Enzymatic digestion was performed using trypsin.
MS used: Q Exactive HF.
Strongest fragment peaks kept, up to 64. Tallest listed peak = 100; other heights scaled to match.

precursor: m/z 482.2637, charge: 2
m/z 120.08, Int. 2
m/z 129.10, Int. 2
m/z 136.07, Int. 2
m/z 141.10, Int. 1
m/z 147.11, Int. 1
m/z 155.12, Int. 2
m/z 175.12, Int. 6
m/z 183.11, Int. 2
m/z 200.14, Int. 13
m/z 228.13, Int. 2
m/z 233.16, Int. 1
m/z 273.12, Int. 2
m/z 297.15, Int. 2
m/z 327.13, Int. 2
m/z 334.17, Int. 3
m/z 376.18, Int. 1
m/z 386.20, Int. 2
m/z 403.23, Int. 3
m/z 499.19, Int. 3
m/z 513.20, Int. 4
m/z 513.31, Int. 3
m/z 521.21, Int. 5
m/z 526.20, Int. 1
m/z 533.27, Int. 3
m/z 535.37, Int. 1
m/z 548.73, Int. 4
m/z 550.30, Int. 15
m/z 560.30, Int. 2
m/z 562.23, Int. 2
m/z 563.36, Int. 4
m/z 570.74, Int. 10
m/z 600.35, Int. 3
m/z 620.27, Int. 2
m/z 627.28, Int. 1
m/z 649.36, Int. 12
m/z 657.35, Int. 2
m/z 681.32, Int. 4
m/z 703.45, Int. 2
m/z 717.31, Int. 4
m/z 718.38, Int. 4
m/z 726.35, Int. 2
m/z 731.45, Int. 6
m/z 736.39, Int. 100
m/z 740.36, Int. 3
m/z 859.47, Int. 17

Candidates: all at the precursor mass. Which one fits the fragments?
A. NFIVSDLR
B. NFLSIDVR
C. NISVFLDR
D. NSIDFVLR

Best fit: C
Tally of matched b and y ions: 2 for A, 1 for B, 6 for C and 2 for D.

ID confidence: 0.99
Explained peaks: y1 = 175.12; y3 = 403.23; y4 = 550.30; y5 = 649.36; y6 = 736.39; b2 = 228.13; y2-NH3 = 273.12; y3-NH3 = 386.20; y4-NH3 = 533.27; b3-H2O = 297.15; a2 = 200.14; int. SVF = 334.17; int. FLD = 376.18; imm. F = 120.08